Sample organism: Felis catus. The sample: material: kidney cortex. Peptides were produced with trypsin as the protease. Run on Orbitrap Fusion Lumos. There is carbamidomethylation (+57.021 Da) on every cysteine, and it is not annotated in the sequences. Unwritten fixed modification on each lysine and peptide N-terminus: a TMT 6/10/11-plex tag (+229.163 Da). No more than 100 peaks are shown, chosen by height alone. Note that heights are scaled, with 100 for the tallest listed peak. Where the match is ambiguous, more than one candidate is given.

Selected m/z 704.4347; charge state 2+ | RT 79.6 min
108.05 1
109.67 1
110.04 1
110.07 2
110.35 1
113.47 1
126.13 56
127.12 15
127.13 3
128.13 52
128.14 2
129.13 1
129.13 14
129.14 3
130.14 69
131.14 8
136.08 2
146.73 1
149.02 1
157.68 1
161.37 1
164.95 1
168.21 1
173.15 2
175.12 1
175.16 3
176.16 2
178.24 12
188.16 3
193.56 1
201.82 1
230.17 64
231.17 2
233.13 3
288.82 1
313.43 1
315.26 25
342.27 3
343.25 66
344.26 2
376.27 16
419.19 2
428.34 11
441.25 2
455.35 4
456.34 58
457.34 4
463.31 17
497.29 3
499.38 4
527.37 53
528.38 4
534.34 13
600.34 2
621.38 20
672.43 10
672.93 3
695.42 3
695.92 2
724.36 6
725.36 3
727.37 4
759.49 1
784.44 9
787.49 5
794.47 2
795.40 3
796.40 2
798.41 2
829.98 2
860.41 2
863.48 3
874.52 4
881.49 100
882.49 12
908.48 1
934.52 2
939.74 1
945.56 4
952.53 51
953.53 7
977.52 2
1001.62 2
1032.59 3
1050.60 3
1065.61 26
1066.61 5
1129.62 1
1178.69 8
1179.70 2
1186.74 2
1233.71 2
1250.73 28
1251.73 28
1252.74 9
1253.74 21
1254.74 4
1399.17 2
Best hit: LIAPYSASK 0.99
PTMs: only the fixed ones
Elemental formula: C60[13C]8H112N12[15N]2O17
Monoisotopic mass: 1406.8539 Da
Bonds covered: 8 of 8
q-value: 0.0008
Observed mass: 1406.855 Da
Specificity: one end was not made by the enzyme
Order not fixed by the main ion series: none
Interpreted peaks:
- reporter ion, 126.13
- reporter ion, 127.12
- reporter ion, 127.13
- reporter ion, 128.13
- reporter ion, 128.14
- reporter ion, 129.13
- reporter ion, 129.13
- reporter ion, 129.14
- reporter ion, 130.14
- reporter ion, 131.14
- immonium Y, 136.08
- intact tag, 230.17
- intact tag isotope, 231.17
- a1+, 315.26
- b1+, 343.25
- b1+ isotope, 344.26
- y1+, 376.27
- internal APYS, 419.19
- a2+, 428.34
- y6++, 441.25
- b2+, 456.34
- b2+ isotope, 457.34
- y2+, 463.31
- a3+, 499.38
- b3+, 527.37
- b3+ isotope, 528.38
- y3+, 534.34
- y4+, 621.38
- prec-H2O++, 695.42
- prec-H2O++ isotope, 695.92
- a5+, 759.49
- y5+, 784.44
- b5+, 787.49
- y6-H2O+, 863.48
- b6+, 874.52
- y6+, 881.49
- y6+ isotope, 882.49
- y7-H2O+, 934.52
- b7+, 945.56
- y7+, 952.53
- y7+ isotope, 953.53
- b8+, 1032.59
- y8+, 1065.61
- y8+ isotope, 1066.61